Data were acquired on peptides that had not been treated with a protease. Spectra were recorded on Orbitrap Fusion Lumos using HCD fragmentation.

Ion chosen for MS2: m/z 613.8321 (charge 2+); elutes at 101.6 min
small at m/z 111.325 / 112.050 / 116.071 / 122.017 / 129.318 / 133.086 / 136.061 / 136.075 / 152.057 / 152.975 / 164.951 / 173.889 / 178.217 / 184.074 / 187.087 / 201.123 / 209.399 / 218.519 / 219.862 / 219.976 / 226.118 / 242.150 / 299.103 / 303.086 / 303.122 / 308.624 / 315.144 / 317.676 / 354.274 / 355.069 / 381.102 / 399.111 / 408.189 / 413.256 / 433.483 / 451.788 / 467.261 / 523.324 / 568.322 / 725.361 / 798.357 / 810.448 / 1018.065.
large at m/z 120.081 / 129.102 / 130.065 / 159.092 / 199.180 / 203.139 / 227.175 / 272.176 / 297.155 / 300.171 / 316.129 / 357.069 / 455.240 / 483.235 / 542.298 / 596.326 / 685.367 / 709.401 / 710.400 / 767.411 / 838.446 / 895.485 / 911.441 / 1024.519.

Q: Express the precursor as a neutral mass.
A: 1225.650 Da [(m/z − 1.00728) × 2].

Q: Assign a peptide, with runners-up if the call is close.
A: LLWEPAGAWLA
Est. probability: 99%

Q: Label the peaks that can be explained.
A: 159.092 (immonium W), 838.446 (b8), 1024.519 (b9), 203.139 (y2), 483.235 (int PAGAW), 199.180 (a2), 316.129 (int WE), 297.155 (int PAGA), 227.175 (b2), 300.171 (int LW), 685.367 (y7), 767.411 (b7), 272.176 (int LW-CO), 542.298 (b4), 315.144 (int GAW), 413.256 (b3), 226.118 (int PAG), 810.448 (a8)

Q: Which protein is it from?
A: Fibulin-2 (FBLN2, P98095), residues 3 to 13.

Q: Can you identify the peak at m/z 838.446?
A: The peak at m/z 838.446 is b8: the first 8 residues (LLWEPAGA), charge 1+.